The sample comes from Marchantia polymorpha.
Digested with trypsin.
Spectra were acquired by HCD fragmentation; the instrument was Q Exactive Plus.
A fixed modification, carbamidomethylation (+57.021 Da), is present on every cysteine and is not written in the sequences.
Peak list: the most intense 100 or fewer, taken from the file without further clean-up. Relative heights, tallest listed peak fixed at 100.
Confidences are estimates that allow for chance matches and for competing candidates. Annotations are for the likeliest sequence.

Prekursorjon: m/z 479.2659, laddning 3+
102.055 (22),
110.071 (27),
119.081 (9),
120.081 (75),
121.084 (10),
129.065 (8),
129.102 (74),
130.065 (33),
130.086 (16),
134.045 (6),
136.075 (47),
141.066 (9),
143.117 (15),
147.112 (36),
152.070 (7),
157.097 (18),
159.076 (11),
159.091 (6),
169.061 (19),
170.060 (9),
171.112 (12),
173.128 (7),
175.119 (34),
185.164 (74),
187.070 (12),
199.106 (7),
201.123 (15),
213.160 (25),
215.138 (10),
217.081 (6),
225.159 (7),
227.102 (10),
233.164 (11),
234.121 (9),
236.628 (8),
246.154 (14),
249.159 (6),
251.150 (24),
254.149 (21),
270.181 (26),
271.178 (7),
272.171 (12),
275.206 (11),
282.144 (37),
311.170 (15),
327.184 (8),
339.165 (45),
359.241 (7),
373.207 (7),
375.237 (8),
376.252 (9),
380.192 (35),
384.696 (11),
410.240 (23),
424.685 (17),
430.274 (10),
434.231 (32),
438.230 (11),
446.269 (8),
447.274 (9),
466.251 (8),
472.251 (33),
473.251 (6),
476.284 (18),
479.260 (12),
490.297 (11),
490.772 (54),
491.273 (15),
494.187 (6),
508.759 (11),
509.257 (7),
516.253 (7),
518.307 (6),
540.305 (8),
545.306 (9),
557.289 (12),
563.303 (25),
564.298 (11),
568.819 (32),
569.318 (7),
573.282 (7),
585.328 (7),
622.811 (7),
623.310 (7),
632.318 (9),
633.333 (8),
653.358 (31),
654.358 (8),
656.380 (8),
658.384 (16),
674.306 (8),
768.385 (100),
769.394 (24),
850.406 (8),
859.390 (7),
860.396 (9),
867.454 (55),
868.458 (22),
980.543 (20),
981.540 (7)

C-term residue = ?
K, lysine.

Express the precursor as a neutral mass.
Result 1434.776 Da; calc: (m/z − 1.00728) × 3.

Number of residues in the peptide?
13 amino acid residues.

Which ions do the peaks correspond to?
| m/z | ion |
|---|---|
| 147.112 | y1 +K |
| 275.206 | y2 +K |
| 376.252 | y3 +T |
| 490.297 | y4 +N |
| 653.358 | y5 +Y |
| 327.184 | y5^2 |
| 768.385 | y6 +D |
| 384.696 | y6^2 |
| 867.454 | y7 +V |
| 434.231 | y7^2 |
| 980.543 | y8 +L |
| 490.772 | y8^2 |
| 540.305 | y9^2 +V |
| 568.819 | y10^2 +G |
| 187.070 | b2 +EG |
| 129.102 | y1-H2O |
| 130.086 | y1-NH3 |
| 169.061 | b2-H2O |
| 282.144 | b3-H2O |
| 339.165 | b4-H2O |
| 438.230 | b5-H2O |
| 102.055 | a1 |
| 159.076 | a2 |
| 479.260 | parent^3 |
| 270.181 | int LGV |
| 494.187 | int DYNT |
| 136.075 | imm(Y) |
| 491.273 | y8^2 M+1 |
| 569.318 | y10^2 M+1 |
| 654.358 | y5 M+1 |
| 769.394 | y6 M+1 |
| 868.458 | y7 M+1 |
| 981.540 | y8 M+1 |

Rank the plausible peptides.
EGLGVLVDYNTKK
Match confidence: secure

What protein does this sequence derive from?
W2 domain-containing protein (Mp_1g04800, A0AAF6ALK0), residues 235 to 247; the same sequence is also encoded elsewhere (other genes: 1).